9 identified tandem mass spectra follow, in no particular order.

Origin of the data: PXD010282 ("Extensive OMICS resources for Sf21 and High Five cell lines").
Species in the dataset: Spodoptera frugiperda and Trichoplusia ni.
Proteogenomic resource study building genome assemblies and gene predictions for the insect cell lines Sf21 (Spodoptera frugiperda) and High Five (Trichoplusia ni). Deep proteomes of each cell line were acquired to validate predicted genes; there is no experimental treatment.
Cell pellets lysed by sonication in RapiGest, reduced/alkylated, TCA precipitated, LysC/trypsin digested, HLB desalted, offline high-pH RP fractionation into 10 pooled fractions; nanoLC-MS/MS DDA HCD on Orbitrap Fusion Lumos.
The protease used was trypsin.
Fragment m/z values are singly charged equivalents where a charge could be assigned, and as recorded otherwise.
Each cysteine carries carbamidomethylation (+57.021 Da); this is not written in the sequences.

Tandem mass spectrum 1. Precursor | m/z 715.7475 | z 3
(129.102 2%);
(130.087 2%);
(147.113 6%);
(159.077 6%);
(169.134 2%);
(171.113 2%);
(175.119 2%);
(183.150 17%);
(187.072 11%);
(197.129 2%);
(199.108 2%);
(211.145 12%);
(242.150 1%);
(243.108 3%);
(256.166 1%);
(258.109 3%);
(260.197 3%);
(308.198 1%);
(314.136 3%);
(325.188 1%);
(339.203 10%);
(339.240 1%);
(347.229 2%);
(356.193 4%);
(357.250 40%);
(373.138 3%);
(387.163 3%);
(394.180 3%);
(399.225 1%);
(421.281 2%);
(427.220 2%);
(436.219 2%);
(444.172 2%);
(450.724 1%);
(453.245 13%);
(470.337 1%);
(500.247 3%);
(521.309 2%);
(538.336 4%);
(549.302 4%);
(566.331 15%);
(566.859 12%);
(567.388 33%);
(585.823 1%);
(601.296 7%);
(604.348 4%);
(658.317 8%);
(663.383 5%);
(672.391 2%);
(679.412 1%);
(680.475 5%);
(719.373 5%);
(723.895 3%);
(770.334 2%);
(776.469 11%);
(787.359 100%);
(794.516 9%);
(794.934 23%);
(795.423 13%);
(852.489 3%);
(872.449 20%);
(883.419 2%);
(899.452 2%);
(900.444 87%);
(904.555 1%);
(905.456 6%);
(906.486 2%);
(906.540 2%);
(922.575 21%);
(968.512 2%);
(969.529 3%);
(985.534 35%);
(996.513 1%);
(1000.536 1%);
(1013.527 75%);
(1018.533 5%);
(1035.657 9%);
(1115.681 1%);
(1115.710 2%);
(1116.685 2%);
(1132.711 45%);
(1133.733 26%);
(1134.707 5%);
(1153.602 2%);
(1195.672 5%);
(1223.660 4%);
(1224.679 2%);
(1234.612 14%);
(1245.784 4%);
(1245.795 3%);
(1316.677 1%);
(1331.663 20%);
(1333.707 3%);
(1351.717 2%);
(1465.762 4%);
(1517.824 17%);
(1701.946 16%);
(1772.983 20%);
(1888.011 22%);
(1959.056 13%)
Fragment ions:
ion	m/z
y1	147.113
y2	260.197
y3	357.250
y4	470.337
y5	567.388
y6	680.475
y7	794.516
y8	922.575
y9	1035.657
y10	1132.711
y10^2+	566.859
y11	1245.795
b3	387.163
b4	500.247
b5	601.296
b6	658.317
b7	787.359
b7^2+	394.180
b8	900.444
b8^2+	450.724
b9	1013.527
b11	1223.660
b12	1351.717
b13	1465.762
y1-H2O	129.102
y1-NH3	130.087
y3-H2O	339.240
y10-NH3	1115.681
b7-NH3	770.334
b8-NH3	883.419
b12-H2O	1333.707
a8	872.449
a9	985.534
a11	1195.672
int(TG)	159.077
int(LP-CO)	183.150
int(GE)	187.072
int(LP)	211.145
int(IQ)	242.150
int(QN)	243.108
int(PIP)	308.198
int(NIP)	325.188
int(PIQ)	339.203
int(IQN)	356.193
int(IPIP)	421.281
int(PIQN)	453.245
int(PIQNI)	566.331
int(PIQNIP)	663.383
y10-NH3 isotope	1116.685
Candidate sequences:
  RDDLTGEILPIQNIPIPLK 99%
Molecular formula: C97H165N25O29; Theoretical neutral mass: 2144.2205 Da; Measured neutral mass: 2144.221 Da

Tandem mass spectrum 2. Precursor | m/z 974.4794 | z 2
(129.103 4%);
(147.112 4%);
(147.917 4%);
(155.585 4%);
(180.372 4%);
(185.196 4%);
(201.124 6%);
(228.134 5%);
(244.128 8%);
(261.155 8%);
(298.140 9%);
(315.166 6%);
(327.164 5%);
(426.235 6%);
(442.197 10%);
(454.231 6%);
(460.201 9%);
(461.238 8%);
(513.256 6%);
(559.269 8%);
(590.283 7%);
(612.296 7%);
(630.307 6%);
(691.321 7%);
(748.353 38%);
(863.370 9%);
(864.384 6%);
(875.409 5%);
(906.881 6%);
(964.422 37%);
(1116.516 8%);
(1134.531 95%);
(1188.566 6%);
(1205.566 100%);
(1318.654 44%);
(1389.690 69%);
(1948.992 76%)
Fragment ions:
ion	m/z
y1	147.112
y2	261.155
y4	461.238
y5	590.283
y6	691.321
y7	748.353
y8	863.370
y9	964.422
y11	1134.531
y12	1205.566
y13	1318.654
y14	1389.690
b5	460.201
b6	559.269
b7	630.307
y1-H2O	129.103
y2-NH3	244.128
y3-NH3	315.166
y11-H2O	1116.516
b3-H2O	298.140
b5-H2O	442.197
b7-H2O	612.296
int(SL)	201.124
int(GVA)	228.134
Candidate sequences:
  DSLSGVALAGLTDGTEEANK 99%
Molecular formula: C80H134N22O34; Theoretical neutral mass: 1946.9433 Da; Measured neutral mass: 1946.944 Da

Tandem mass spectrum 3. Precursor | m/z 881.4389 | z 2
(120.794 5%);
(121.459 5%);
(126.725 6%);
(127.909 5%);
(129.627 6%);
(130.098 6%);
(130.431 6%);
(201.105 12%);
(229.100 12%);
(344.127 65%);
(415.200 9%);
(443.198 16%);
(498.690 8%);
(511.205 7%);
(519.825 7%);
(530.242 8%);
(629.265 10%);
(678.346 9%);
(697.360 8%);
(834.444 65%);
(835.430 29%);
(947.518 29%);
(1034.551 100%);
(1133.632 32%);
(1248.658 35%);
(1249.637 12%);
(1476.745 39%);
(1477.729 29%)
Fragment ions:
ion	m/z
y6	678.346
y8	834.444
y9	947.518
y10	1034.551
y11	1133.632
y12	1248.658
y14	1476.745
b6	629.265
int(PM-CO)	201.105
int(PM)	229.100
int(PMD)	344.127
int(DVPM)	443.198
Candidate sequences:
  ADVPMDVSIGVSESSLR 90%
Molecular formula: C73H124N20O28S; Theoretical neutral mass: 1760.8615 Da; Measured neutral mass: 1760.863 Da

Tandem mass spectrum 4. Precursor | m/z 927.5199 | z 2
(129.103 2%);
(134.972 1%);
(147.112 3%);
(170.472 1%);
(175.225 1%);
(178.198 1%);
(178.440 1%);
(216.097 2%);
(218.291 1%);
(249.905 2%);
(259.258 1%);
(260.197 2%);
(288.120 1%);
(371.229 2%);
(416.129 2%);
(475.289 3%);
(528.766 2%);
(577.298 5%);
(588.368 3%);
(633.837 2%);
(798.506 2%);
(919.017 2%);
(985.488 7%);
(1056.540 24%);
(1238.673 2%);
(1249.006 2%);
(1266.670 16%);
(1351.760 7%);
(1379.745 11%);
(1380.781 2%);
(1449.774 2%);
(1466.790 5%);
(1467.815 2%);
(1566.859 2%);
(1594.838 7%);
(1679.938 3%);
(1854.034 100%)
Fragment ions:
ion	m/z
y1	147.112
y2	260.197
y4	475.289
y5	588.368
y7	798.506
b3	288.120
b9	985.488
b10	1056.540
b10^2+	528.766
b11^2+	577.298
b12	1266.670
b12^2+	633.837
b13	1379.745
b14	1466.790
b15	1594.838
y1-H2O	129.103
y3-NH3	371.229
b14-NH3	1449.774
a12	1238.673
a13	1351.760
prec-NH3^2+	919.017
prec	1854.034
int(SQ)	216.097
Candidate sequences:
  TGEILRGEEAPLLSQLK 99%
Molecular formula: C81H140N22O27; Theoretical neutral mass: 1853.0258 Da; Measured neutral mass: 1853.025 Da

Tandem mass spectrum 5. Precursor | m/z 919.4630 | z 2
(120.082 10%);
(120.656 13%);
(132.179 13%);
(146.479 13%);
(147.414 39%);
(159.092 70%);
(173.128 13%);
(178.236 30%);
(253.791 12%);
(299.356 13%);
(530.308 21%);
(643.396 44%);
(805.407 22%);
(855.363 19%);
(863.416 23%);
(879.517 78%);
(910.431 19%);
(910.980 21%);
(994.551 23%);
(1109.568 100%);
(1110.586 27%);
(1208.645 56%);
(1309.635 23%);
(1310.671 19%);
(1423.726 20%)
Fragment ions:
ion	m/z
y4	530.308
y5	643.396
y7	879.517
y8	994.551
y9	1109.568
y10	1208.645
y12	1423.726
y13^2+	805.407
imm(W)	159.092
Candidate sequences:
  IDWNTVDDHVLNIQR 99%
Molecular formula: C80H124N24O26; Theoretical neutral mass: 1836.9119 Da; Measured neutral mass: 1836.911 Da

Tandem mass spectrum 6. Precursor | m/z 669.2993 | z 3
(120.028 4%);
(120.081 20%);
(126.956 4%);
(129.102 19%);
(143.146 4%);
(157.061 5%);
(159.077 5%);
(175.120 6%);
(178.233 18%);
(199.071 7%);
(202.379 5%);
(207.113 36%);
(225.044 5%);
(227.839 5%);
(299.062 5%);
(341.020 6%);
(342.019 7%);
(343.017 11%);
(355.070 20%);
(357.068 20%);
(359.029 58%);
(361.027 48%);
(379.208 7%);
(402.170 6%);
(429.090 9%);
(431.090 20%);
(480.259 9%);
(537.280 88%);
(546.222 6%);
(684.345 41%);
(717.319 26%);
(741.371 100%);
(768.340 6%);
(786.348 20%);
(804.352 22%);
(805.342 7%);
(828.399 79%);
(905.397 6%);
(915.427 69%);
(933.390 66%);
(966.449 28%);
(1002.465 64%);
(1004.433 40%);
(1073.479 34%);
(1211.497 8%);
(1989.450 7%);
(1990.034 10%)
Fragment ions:
ion	m/z
y1	175.120
y3	379.208
y4	480.259
y5	537.280
y6	684.345
y7	741.371
y8	828.399
y9	915.427
y10	1002.465
b8	717.319
b9	804.352
b10	933.390
b11	1004.433
b3-H2O^2+	120.081
b9-H2O	786.348
b18-H2O^2+	805.342
a10	905.397
int(AS)	159.077
Candidate sequences:
  KAGDGSNSSEASSSGFGTFGR 99%
Molecular formula: C81H124N26O34; Theoretical neutral mass: 2004.8773 Da; Measured neutral mass: 2004.876 Da

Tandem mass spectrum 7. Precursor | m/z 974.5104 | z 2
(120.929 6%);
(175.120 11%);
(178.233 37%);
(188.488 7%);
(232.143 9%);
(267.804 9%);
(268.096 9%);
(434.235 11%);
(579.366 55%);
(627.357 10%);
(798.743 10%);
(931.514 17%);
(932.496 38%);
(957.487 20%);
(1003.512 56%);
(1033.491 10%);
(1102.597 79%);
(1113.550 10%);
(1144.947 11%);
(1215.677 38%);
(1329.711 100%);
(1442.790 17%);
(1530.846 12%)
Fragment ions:
ion	m/z
y1	175.120
y2	232.143
y4	434.235
y9	1003.512
y10	1102.597
y11	1215.677
y12	1329.711
y13	1442.790
Candidate sequences:
  YGPTSINIVNNDIITTGR 90%
Molecular formula: C84H138N24O29; Theoretical neutral mass: 1947.0062 Da; Measured neutral mass: 1947.006 Da

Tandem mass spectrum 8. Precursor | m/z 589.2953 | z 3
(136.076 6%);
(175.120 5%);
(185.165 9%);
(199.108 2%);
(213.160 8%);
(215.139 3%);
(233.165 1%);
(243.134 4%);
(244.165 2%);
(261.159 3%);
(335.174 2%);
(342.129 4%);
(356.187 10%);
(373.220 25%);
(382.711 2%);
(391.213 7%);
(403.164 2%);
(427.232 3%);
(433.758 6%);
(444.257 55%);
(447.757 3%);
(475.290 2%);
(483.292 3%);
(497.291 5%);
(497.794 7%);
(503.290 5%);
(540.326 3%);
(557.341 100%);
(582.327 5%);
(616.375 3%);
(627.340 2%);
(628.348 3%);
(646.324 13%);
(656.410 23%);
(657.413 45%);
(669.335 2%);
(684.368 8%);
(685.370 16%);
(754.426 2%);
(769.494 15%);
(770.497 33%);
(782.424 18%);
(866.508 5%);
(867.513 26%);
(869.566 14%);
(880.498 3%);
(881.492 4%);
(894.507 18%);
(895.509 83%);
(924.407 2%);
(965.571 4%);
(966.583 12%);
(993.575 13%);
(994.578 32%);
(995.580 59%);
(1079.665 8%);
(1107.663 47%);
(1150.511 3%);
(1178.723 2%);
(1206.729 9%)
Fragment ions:
ion	m/z
y2	244.165
y6	646.324
y8	924.407
y10	1150.511
b2	243.134
b4	503.290
b5	616.375
y6-CH4SO	582.327
a2	215.139
a4	475.290
imm(Y)	136.076
Candidate sequences:
  LELFLPEDYPM[Oxidation]SAPK 90%
Molecular formula: C82H124N16O25S; Theoretical neutral mass: 1764.8644 Da; Measured neutral mass: 1764.864 Da

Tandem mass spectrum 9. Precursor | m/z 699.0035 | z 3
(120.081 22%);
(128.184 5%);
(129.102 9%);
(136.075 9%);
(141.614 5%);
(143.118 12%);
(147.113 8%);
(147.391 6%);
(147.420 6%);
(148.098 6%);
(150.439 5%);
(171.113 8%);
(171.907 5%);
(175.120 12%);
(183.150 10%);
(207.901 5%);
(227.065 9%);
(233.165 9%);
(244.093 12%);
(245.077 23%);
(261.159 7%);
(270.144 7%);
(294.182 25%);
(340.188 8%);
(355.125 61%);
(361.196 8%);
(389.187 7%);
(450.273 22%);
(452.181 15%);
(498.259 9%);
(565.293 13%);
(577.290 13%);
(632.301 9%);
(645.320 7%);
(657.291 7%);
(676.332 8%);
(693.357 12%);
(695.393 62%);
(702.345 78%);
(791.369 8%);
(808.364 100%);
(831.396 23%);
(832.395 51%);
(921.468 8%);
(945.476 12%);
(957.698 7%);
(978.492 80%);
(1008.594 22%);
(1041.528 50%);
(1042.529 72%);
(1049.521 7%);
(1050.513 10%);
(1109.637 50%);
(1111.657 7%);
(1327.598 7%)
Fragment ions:
ion	m/z
y1	147.113
y2	294.182
y4	450.273
y5	565.293
y6	693.357
y8	921.468
y9	978.492
y10	1049.521
b2	261.159
b5	632.301
y1-H2O	129.102
y6-NH3	676.332
y7-NH3	791.369
a2	233.165
imm(F)	120.081
Candidate sequences:
  FINEQGLDEAGIDQDGVFK 99%
Molecular formula: C92H139N23O33; Theoretical neutral mass: 2093.9906 Da; Measured neutral mass: 2093.989 Da